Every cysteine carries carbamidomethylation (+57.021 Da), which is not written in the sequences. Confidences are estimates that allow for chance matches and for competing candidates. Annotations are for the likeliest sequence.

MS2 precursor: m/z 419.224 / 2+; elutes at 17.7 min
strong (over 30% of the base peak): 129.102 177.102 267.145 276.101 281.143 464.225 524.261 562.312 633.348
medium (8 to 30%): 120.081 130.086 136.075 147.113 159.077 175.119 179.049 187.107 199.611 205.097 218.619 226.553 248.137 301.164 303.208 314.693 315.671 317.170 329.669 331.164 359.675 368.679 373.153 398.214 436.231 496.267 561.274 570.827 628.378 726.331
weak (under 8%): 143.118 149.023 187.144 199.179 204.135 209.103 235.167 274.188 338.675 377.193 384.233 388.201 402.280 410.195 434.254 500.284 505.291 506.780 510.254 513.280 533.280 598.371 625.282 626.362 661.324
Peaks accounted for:
- y(1) +R, 175.119
- y(3) +MK, 434.254
- y(4) +A, 505.291
- y(5) +G, 562.312
- y(6) +A, 633.348
- b(2) +GF, 205.097
- a(2), 177.102
- a(3), 248.137
- GAMK internal, 388.201
- immonium F, 120.081
Interpretation: GFAGAMKR
Chance of being right: 99%
Modifications: none
Calculated monoisotopic mass: 836.4327 Da
Source protein: Large ribosomal subunit protein uL3 (rplC, H9UD97)
Protein positions: 117-124
Organism: Fervidobacterium pennivorans
Precursor neutral mass: 836.433 Da

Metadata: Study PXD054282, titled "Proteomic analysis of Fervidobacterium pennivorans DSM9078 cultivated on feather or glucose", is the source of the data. This one is from Fervidobacterium pennivorans DSM 9078. The sample: strain: DSM 9078; genome: CP003260. Protease for the digest: trypsin. For these measurements the instrument was Orbitrap Exploris 480.